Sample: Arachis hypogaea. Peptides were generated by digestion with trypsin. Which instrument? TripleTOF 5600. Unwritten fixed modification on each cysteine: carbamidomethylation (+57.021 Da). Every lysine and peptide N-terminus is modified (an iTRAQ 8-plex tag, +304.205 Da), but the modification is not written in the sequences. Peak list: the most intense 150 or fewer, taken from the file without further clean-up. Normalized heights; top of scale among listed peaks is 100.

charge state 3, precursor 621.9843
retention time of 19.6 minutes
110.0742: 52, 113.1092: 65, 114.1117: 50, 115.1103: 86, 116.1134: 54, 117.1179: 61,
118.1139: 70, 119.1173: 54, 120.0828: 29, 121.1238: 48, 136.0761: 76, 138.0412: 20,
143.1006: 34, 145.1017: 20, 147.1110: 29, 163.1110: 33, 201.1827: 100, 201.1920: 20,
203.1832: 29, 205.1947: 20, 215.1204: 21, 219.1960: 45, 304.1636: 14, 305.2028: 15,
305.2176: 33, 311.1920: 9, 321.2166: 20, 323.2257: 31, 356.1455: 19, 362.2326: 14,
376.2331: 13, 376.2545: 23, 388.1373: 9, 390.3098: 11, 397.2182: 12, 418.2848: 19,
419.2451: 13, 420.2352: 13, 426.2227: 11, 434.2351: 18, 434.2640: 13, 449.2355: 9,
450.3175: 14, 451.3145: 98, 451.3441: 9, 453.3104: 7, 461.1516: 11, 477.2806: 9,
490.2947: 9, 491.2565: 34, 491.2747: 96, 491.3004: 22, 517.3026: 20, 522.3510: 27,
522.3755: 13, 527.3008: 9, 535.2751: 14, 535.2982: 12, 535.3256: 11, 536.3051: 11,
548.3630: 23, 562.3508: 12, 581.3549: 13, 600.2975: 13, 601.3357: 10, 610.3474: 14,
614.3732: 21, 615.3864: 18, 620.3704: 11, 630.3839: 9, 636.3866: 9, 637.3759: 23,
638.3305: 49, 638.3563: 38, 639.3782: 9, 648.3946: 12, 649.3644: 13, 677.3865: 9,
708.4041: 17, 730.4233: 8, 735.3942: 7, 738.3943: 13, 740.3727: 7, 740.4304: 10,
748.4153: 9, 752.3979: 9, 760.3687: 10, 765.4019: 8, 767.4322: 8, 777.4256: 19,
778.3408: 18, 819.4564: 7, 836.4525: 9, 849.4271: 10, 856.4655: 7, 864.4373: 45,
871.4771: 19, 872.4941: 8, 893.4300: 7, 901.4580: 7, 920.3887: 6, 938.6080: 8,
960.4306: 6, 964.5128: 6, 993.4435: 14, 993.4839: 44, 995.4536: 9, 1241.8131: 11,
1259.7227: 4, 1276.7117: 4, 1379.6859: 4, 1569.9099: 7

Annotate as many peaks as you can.
113.11 -> tag reporter; 114.11 -> tag reporter; 115.11 -> tag reporter; 116.11 -> tag reporter; 117.12 -> tag reporter; 118.11 -> tag reporter; 119.12 -> tag reporter; 136.08 -> immonium Y; 356.15 -> int PEE; 376.25 -> b1; 451.31 -> y1; 491.27 -> b2; 522.35 -> y2; 610.35 -> a3; 637.38 -> y3; 638.36 -> b3; 708.40 -> y4; 735.39 -> b4; 864.44 -> b5; 871.48 -> y5; 993.48 -> b6

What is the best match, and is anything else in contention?
1. ADFPEEYADAK (secure)

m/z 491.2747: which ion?
The peak at m/z 491.2747 is assigned to b2, which represents the first 2 residues (AD), charge 1+.

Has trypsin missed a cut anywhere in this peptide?
Missed sites: 0.

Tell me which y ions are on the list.
y1, y2, y3, y4 and y5.